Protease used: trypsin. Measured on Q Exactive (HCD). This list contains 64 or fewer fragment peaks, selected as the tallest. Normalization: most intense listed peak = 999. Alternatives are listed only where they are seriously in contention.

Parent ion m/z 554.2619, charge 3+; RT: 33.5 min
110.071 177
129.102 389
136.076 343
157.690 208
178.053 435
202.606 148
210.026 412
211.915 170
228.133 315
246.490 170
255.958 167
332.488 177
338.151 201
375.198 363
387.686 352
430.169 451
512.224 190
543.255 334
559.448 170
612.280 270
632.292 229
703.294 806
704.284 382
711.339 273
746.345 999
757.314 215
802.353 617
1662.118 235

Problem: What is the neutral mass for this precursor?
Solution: Result 1659.764 Da; calc: (m/z − 1.00728) × 3.

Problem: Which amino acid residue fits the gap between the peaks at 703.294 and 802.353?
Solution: With a residue mass of 99.068, valine (V) matches the gap of 99.059.

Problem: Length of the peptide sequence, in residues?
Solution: The peptide is 13 residues long.

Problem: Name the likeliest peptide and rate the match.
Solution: YEHLC(cam)VINEQNNK, 0.99

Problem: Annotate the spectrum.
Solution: 110.071 imm(H) | 129.102 y1-18 | 136.076 imm(Y) | 228.133 IN internal | 375.198 y3 | 430.169 b3 | 543.255 b4 | 632.292 y5 | 703.294 b5 | 746.345 y6 | 802.353 b6